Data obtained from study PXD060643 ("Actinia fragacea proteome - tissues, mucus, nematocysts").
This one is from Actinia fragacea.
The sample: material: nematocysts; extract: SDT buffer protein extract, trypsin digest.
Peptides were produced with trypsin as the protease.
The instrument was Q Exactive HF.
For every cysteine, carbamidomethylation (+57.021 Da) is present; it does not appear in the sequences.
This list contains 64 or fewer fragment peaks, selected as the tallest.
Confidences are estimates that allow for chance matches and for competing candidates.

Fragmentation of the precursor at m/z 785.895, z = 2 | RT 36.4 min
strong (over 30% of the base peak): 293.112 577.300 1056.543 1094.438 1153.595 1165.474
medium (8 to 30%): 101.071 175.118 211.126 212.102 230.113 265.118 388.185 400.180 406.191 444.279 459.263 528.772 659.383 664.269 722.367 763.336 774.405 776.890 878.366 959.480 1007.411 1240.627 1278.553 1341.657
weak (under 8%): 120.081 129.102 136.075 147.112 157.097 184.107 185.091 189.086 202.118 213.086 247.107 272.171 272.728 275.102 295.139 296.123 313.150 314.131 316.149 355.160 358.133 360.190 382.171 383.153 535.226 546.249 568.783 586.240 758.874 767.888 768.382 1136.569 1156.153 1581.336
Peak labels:
y(1) 175.12
y(4) 459.26
y(6) 659.38
y(7) 774.41
y(9) 959.48
y(10) 1056.54
y(10)++ 528.77
y(11) 1153.60
y(11)++ 577.30
y(12) 1240.63
y(13) 1341.66
b(2) 230.11
y(11)-NH3 1136.57
y(11)-NH3++ 568.78
b(2)-H2O 212.10
b(2)-NH3 213.09
b(3)-H2O 313.15
b(3)-NH3 314.13
b(4)-H2O 400.18
a(1) 101.07
a(2) 202.12
p-H2O++ 776.89
int SP-CO 157.10
int SP 185.09
int TS 189.09
int DSI 316.15
Match: QTTSPPNADSIGNLR
Confidence: 0.99
Cleavages seen: 9 of 14
From protein: LOW QUALITY PROTEIN: unconventional myosin-X-like (LOC116299209, A0A6P8ICV7)
Probably co-isolated: EYLASEDVEEACR [z=2] - b(2) 293.11, y(4) 535.23, y(5) 664.27, y(6) 763.34, y(7) 878.37, y(8) 1007.41, y(9) 1094.44, y(10) 1165.47, y(11) 1278.55